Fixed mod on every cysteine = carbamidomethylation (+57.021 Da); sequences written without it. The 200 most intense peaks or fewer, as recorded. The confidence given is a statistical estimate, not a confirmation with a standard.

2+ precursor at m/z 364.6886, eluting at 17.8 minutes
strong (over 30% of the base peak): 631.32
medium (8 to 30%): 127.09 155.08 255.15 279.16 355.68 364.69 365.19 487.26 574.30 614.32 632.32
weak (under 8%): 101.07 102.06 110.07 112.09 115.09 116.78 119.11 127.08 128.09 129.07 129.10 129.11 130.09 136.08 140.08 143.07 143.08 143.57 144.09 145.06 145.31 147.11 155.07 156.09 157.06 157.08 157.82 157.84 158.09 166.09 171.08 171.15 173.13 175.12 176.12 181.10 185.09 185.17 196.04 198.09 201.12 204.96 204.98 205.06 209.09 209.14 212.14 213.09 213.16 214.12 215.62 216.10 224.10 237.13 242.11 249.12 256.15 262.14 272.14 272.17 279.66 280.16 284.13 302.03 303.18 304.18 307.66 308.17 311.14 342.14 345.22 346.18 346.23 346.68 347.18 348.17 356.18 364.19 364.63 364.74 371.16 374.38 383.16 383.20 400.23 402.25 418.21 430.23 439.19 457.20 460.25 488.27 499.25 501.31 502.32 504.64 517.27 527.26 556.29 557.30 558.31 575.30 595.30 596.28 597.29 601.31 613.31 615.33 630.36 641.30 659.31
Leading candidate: PGSSQPR - confident, 99%
Mods: none | Chemical formula: C29H49N11O11 | Calculated mass: 727.3613 Da | Precursor mass error: +1.8 ppm | Intensity explained: 69% | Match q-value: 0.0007 | Organism: Homo sapiens | Cleavage: one end was not made by the enzyme | Order taken from the database: none
Labelled peaks:
- 175.12: y1
- 272.17: y2
- 400.23: y3
- 487.26: y4
- 574.30: y5
- 631.32: y6
- 155.08: b2
- 242.11: b3
- 457.20: b5
- 158.09: y1-NH3
- 255.15: y2-NH3
- 383.20: y3-NH3
- 556.29: y5-H2O
- 613.31: y6-H2O
- 224.10: b3-H2O
- 311.14: b4-H2O
- 439.19: b5-H2O
- 127.09: a2
- 214.12: a3
- 355.68: prec-H2O²⁺
- 364.69: prec²⁺
- 145.06: int. GS
- 198.09: int. SQ-H2O
- 216.10: int. SQ
- 101.07: imm(Q)
- 112.09: imm(R-NH3)
- 129.11: imm(R)
- 128.09: a2+i
- 156.09: b2+i
- 176.12: y1+i
- 256.15: y2-NH3+i
- 356.18: prec-H2O²⁺+i
- 365.19: prec²⁺+i
- 488.27: y4+i
- 575.30: y5+i
- 632.32: y6+i

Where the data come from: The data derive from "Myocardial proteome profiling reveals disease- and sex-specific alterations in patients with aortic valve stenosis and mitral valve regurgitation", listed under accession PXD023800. Source organism: Homo sapiens. Sample details: run type: pooled QC; method: Q Exactive HF-X, label-free data-dependent acquisition, unfractionated. Protease: trypsin. Peptides were fragmented with HCD.